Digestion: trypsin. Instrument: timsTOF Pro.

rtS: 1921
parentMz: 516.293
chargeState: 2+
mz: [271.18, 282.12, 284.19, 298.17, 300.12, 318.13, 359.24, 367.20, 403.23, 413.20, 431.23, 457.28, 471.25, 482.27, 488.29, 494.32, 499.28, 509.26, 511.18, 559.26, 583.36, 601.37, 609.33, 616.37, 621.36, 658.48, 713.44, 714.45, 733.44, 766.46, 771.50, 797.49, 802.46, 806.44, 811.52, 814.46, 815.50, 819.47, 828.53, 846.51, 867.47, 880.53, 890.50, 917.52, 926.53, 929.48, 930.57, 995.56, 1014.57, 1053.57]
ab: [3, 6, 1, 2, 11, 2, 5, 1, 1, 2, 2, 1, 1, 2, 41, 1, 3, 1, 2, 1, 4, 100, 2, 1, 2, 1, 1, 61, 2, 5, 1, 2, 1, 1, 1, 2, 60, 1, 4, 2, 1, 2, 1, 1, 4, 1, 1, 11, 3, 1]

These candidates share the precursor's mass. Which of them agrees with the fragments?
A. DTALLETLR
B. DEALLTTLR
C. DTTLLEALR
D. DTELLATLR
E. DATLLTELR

Best fit: C

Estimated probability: 0.99
Annotation: 300.12 b3-H2O | 318.13 b3 | 359.24 y3 | 413.20 b4-H2O | 471.25 y4-NH3 | 488.29 y4 | 583.36 y5-H2O | 601.37 y5 | 714.45 y6 | 797.49 y7-H2O | 815.50 y7